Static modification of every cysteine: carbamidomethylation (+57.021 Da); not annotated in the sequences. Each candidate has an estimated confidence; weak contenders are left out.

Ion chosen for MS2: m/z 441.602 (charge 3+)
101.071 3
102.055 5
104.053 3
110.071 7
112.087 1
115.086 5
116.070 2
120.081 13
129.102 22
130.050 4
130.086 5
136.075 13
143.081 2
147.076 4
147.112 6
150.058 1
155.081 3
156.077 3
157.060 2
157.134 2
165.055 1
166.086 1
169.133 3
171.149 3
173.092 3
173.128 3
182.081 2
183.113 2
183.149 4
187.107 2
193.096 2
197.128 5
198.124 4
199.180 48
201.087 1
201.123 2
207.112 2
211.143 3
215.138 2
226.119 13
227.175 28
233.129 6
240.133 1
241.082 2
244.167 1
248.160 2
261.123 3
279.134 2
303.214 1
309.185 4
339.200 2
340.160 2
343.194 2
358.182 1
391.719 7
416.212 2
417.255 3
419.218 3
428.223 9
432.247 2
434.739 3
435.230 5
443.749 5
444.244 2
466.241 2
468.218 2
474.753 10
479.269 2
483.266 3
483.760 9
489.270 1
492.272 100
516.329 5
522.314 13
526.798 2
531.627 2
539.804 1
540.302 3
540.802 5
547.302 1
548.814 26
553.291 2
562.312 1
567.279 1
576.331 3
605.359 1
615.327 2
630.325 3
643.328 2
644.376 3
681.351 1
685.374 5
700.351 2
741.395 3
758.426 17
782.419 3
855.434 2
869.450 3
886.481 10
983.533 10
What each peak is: 147.11 -> y1 +K, 303.21 -> y2 +R, 417.26 -> y3 +N, 516.33 -> y4 +V, 644.38 -> y5 +Q, 758.43 -> y6 +N, 886.48 -> y7 +Q, 443.75 -> y7++, 983.53 -> y8 +P, 492.27 -> y8++, 548.81 -> y9++ +I, 605.36 -> y10++ +I, 227.18 -> b2 +II, 129.10 -> y1-H2O, 130.09 -> y1-NH3, 741.40 -> y6-NH3, 869.45 -> y7-NH3, 435.23 -> y7-NH3++, 483.76 -> y8-NH3++, 540.30 -> y9-NH3++, 199.18 -> a2, 183.15 -> int IP-CO, 198.12 -> int PQ-CO, 211.14 -> int IP, 226.12 -> int PQ, 339.20 -> int IPQ, 340.16 -> int PQN, 468.22 -> int PQNQ, 101.07 -> Imm-Q, 112.09 -> Imm-R-NH3
Putative IDs:
  IIIPQNQVNRK (prob. 99%)
Calculated mass: 1321.7830 Da | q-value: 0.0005 | Precursor neutral mass: 1321.784 Da

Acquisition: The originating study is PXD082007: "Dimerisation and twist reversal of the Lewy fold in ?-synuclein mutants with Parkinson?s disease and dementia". The biological material was derived from Homo sapiens. Cleaved with trypsin. Fragmentation was done with HCD.